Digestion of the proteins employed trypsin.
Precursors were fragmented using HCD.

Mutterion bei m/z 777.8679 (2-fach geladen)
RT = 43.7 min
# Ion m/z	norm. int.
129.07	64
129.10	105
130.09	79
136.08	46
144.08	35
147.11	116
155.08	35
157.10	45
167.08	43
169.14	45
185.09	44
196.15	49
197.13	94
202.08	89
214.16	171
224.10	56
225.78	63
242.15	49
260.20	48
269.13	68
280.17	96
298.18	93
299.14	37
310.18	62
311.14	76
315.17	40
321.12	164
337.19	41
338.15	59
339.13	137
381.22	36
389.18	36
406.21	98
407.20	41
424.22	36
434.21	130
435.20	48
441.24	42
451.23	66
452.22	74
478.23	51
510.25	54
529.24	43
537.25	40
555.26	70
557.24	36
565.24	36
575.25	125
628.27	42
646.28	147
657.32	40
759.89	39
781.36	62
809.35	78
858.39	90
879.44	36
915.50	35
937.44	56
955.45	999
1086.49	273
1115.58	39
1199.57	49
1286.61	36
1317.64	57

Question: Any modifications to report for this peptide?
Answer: No modification to report.

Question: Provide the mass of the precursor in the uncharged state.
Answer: Taking the proton mass 1.00728 off the m/z and then multiplying by 2 gives 1553.721 Da.

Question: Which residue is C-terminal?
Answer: Lysine, written K.

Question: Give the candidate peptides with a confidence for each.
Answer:
* NGPSLMPGGSFEAYK 99%

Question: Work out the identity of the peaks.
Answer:
- y1+, 147.11
- y2+, 310.18
- y3+, 381.22
- y4+, 510.25
- y5+, 657.32
- y8+, 858.39
- y9+, 955.45
- y9++, 478.23
- y10+, 1086.49
- y11+, 1199.57
- y12+, 1286.61
- b3+, 269.13
- y1-H2O+, 129.10
- y1-NH3+, 130.09
- y9-H2O+, 937.44
- b4-H2O+, 338.15
- b4-NH3+, 339.13
- b5-H2O+, 451.23
- b5-NH3+, 452.22
- a2+, 144.08
- GP internal, 155.08
- PS-CO internal, 157.10
- PS-H2O internal, 167.08
- PS internal, 185.09
- GGS internal, 202.08
- PSL-H2O internal, 280.17
- PSL internal, 298.18
- PGGS internal, 299.14
- PGGSFE internal, 575.25
- Imm-Y, 136.08

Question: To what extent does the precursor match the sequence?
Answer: Error +1.8 ppm vs. calculated m/z 777.8665.

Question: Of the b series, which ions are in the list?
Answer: b3.